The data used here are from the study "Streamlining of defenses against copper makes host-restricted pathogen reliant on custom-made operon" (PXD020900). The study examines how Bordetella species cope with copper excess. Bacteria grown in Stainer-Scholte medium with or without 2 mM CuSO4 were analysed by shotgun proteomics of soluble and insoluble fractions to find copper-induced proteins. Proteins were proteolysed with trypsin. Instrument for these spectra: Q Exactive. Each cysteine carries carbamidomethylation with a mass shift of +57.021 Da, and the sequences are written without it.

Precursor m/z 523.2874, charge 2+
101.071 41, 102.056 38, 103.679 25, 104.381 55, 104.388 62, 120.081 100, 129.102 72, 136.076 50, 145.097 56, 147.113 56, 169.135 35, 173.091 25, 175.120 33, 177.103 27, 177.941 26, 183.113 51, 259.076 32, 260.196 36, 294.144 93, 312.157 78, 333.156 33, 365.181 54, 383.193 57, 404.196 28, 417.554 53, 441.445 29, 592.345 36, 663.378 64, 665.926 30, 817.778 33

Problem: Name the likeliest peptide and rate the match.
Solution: (pyro)-QVTAAGFQLK 0.99

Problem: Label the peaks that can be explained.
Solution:
- imm. F, 120.081
- b3-18, 294.144
- b3, 312.157
- y1-18, 129.102
- y6, 663.378
- b4, 383.193
- int(TA-28), 145.097
- y1, 147.113
- b4-18, 365.181
- a2, 183.113
- imm. Q, 101.071
- y2, 260.196
- y5, 592.345
- int(GFQ), 333.156
- int(TA), 173.091

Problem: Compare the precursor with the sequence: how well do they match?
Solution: Theoretical m/z = 523.2875, thus error = -0.1 ppm.